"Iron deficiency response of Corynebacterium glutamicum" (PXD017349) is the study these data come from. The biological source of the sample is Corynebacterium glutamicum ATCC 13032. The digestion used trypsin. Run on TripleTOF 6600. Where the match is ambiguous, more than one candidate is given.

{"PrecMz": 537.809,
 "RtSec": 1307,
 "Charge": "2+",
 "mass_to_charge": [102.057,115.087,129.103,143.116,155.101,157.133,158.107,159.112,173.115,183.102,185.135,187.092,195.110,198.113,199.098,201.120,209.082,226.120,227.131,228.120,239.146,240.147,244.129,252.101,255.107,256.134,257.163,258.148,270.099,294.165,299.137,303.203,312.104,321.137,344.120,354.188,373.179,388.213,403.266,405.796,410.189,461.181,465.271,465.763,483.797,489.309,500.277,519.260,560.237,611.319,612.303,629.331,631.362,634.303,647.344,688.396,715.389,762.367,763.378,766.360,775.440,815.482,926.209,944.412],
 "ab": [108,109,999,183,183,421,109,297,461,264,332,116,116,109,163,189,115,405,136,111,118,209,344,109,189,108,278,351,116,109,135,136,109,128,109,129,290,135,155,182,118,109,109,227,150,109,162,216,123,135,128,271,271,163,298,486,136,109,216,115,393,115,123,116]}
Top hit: LSVSGIDKQK, 0.90
Theoretical neutral mass: 1073.6081 Da; Intensity explained: 22%; Protein: Large ribosomal subunit protein uL6 (rplF, Q8NSX7); Organism: Corynebacterium glutamicum; Neutral mass: 1073.603 Da
Peak annotations:
| m/z | ion |
|---|---|
| 129.103 | y1-H2O |
| 201.120 | b2 |
| 258.148 | y2-NH3 |
| 388.213 | y7++ |
| 403.266 | y3 |
| 500.277 | y4-H2O |
| 688.396 | y6 |
| 775.440 | y7 |